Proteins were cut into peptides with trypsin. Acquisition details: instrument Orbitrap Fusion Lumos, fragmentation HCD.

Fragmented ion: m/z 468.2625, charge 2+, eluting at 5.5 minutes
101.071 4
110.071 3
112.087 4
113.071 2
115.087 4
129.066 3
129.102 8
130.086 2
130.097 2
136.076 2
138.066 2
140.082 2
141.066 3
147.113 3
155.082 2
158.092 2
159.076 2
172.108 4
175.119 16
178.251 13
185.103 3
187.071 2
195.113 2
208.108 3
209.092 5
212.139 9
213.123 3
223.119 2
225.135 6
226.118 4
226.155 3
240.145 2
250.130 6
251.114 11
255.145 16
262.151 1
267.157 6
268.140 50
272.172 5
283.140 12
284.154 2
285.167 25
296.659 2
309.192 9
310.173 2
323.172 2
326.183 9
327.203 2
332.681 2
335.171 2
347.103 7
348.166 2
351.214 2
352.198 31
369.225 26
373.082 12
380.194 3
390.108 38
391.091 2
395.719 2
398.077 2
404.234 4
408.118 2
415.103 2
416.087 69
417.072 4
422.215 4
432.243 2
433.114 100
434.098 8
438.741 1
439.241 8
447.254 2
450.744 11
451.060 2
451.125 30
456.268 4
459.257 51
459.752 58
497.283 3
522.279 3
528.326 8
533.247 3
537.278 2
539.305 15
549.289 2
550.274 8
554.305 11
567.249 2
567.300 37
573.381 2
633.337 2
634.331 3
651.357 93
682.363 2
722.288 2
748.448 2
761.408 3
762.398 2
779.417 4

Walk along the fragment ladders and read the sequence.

Precursor m/z = 468.2625, charge = 2+, neutral mass = 934.510 Da.

y ladder, read from the C-terminal end, beginning with water plus a proton (19.018):
y1 175.119: +156.101 = R
y2 272.172: +97.053 = P
y3 369.225: +97.053 = P
y4 497.283: +128.058 = Q
y5 554.305: +57.022 = G
y6 651.357: +97.052 = P
End of the y ladder to MH+: 284.16 = a gap that could be Q + R

The b series is read from the N-terminus and starts from a proton (1.007):
b2 285.167: +284.160 = a gap that could be Q + R
b4 439.241: +154.074 = a gap that could be G + P
b5 567.300: +128.059 = Q
b7 761.408: +194.108 = maybe P + P
Last b -> MH+ - H2O (whole peptide): 156.10 = R

Putting the steps together: <gap 284.160>PGQPPR. This is not a full sequence.

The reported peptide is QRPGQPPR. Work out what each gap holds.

- QR: calculated 284.160, observed 284.160
Whole peptide: calculated 934.510 Da, measured 934.510.

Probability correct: 99%
Marked peaks: y1 175.119; y2 272.172; y3 369.225; y4 497.283; y5 554.305; y6 651.357; y6^2 326.183; y7^2 404.234; b2 285.167; b4 439.241; b5 567.300; b5^2 284.154; b6^2 332.681; b7 761.408; y1-NH3 158.092; y2-NH3 255.145; y3-H2O 351.214; y3-NH3 352.198; y5-NH3 537.278; y6-NH3 634.331; y7-NH3^2 395.719; b2-H2O 267.157; b2-NH3 268.140; b4-NH3 422.215; b5-H2O 549.289; b5-NH3 550.274; a1 101.071; a5 539.305; prec-H2O^2 459.257; prec-NH3^2 459.752; PG internal 155.082; PP internal 195.113; QP internal 226.118; PGQ internal 283.140; QPP internal 323.172; PGQP internal 380.194; Imm-R-NH3 112.087